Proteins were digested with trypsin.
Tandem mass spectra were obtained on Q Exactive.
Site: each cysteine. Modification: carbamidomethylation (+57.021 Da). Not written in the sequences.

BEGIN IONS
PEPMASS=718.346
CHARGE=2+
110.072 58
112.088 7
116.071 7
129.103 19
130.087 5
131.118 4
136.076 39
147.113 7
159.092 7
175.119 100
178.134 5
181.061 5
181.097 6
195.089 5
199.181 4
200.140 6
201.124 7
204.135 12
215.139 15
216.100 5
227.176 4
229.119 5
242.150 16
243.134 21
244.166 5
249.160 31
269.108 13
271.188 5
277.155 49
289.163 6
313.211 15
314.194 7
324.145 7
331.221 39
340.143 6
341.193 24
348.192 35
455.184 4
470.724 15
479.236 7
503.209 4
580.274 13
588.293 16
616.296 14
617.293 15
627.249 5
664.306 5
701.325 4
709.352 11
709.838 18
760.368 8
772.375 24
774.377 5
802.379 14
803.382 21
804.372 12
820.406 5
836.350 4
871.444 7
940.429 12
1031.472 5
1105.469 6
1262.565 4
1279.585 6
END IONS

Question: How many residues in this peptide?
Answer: It contains 11 residues.

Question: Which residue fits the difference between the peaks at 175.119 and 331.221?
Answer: A residue mass of 156.101, that of arginine (R), matches the observed gap of 156.102.

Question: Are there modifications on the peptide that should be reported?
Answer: No, nothing to report.

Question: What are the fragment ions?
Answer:
| m/z | ion |
|---|---|
| 175.119 | y1+ +R |
| 331.221 | y2+ +R |
| 820.406 | y6+ |
| 580.274 | y9++ +AMH |
| 277.155 | b2+ +IY |
| 348.192 | b3+ +A |
| 479.236 | b4+ +M |
| 616.296 | b5+ +H |
| 802.379 | b6+ +W |
| 1105.469 | b9+ +STD |
| 313.211 | y2-H2O+ |
| 314.194 | y2-NH3+ |
| 617.293 | y5-NH3+ |
| 803.382 | y6-NH3+ |
| 940.429 | y7-NH3+ |
| 470.724 | y7-NH3++ |
| 249.160 | a2+ |
| 588.293 | a5+ |
| 774.377 | a6+ |
| 709.352 | precursor-H2O++ |
| 709.838 | precursor-NH3++ |
| 269.108 | MH internal |
| 324.145 | HW internal |
| 340.143 | AMH internal |
| 455.184 | MHW internal |
| 503.209 | YAMH internal |
| 110.072 | imm. H |
| 112.088 | imm. R-NH3 |
| 136.076 | imm. Y |
| 159.092 | imm. W |

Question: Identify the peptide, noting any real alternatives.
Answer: IYAMHWSTDRR [99%]

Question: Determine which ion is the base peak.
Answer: The signal at m/z 175.119 corresponds to y1+, namely the last residue (R), charge 1+.

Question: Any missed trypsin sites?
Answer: Total missed: 1 (after R10).

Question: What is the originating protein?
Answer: Guanine nucleotide-binding protein beta subunit (gnb-1, F5HH30), residues 73 to 83.

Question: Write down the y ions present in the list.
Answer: y1, y2, y6 and y9.